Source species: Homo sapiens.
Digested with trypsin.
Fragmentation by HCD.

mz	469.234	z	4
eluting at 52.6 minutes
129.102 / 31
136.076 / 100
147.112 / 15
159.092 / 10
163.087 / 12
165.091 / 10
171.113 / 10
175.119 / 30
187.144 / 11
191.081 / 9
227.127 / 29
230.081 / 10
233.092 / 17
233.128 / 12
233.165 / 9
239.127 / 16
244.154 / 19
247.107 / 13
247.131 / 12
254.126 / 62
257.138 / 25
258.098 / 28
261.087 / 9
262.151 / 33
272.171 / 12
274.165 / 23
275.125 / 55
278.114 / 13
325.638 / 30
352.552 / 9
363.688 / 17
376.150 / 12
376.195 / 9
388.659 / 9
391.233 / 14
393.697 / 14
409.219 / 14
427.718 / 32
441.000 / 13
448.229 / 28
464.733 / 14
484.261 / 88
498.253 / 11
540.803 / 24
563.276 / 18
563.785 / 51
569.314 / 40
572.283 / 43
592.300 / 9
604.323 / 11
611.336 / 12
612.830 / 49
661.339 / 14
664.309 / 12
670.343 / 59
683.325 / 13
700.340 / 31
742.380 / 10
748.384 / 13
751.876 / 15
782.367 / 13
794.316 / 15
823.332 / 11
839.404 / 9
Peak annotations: 175.119 (y1) | 427.718 (y6^2) | 484.261 (y7^2) | 540.803 (y8^2) | 569.314 (y9^2) | 612.830 (y10^2) | 670.343 (y11^2) | 751.876 (y12^2) | 275.125 (b2) | 325.638 (b5^2) | 794.316 (b7) | 604.323 (y10-NH3^2) | 661.339 (y11-H2O^2) | 388.659 (b7-H2O^2) | 247.131 (a2) | 464.733 (precursor-H2O^4) | 171.113 (int(GI)) | 376.150 (int(PYD)) | 136.076 (imm Y)
First choice: HHPYDSGIIYC[+57.0215]LSRR
Posterior probability: 99%
Next best: none in contention
PTMs: carbamidomethylation on C11 | Molecular formula: C82H124N26O23S | Explained intensity: 43% | Bonds covered: 9 of 14 | Precursor neutral mass: 1872.907 Da | Order not shown by the fragments: Y10-R14